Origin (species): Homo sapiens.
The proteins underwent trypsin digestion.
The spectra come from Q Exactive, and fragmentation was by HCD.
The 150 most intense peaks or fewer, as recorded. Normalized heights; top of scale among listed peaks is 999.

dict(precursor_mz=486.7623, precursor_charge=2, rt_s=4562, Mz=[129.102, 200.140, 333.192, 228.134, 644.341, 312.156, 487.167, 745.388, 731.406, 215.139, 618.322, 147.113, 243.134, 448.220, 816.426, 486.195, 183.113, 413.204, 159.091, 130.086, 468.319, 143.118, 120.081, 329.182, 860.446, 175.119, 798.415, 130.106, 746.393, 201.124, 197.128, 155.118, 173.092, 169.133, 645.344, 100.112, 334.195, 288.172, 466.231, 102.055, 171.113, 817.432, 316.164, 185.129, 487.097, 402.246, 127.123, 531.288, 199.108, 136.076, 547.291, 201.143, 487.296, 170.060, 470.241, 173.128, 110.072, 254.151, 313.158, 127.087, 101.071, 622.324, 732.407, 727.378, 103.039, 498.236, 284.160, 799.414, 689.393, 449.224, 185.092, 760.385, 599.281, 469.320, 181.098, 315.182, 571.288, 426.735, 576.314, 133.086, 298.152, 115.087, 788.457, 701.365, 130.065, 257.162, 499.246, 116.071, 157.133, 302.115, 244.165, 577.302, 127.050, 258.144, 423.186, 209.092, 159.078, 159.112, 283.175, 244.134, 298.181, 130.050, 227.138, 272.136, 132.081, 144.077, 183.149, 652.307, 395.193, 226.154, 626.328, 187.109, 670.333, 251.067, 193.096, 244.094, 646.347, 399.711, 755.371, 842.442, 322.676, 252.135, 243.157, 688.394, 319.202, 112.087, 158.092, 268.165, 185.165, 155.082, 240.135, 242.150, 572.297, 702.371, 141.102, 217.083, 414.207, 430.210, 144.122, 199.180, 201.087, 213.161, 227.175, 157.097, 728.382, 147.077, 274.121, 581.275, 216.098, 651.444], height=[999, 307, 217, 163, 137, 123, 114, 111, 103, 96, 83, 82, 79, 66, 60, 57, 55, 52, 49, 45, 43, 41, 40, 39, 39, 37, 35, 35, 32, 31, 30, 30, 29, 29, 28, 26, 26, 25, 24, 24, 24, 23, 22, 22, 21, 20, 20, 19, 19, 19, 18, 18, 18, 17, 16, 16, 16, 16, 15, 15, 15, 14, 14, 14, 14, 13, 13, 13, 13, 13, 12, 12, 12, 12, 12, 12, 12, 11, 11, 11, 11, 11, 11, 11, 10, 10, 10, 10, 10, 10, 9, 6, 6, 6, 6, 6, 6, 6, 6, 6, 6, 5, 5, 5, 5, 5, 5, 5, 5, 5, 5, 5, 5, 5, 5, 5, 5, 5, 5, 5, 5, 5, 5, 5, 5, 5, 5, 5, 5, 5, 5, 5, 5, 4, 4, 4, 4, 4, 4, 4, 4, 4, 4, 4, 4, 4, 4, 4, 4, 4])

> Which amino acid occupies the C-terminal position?
Lysine [K].

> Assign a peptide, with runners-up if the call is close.
[+57.0215]-VATPVDWK
Probability correct: 85%

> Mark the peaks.
129.102 = a1, 130.086 = y1-NH3, 147.113 = y1, 155.082 = int(AT-H2O), 157.097 = b1, 159.091 = immonium W, 169.133 = int(PV-CO), 171.113 = int(TP-CO), 173.092 = int(AT), 181.098 = int(TP-H2O), 197.128 = int(PV), 199.108 = int(TP), 200.140 = a2, 201.143 = a2 isotope, 228.134 = b2, 274.121 = int(DW-CO), 302.115 = int(DW), 312.156 = int(PVD), 313.158 = int(PVD) isotope, 315.182 = y2-H2O, 316.164 = y2-NH3, 322.676 = y5++, 329.182 = b3, 333.192 = y2, 334.195 = y2 isotope, 399.711 = y7-H2O++, 413.204 = int(TPVD), 414.207 = int(TPVD) isotope, 430.210 = y3-H2O, 448.220 = y3, 449.224 = y3 isotope, 498.236 = int(PVDW), 547.291 = y4, 622.324 = b6-H2O, 626.328 = y5-H2O, 644.341 = y5, 645.344 = y5 isotope, 646.347 = y5 2nd isotope, 727.378 = y6-H2O, 728.382 = y6-H2O isotope, 745.388 = y6, 746.393 = y6 isotope, 798.415 = y7-H2O, 799.414 = y7-H2O isotope, 816.426 = y7, 817.432 = y7 isotope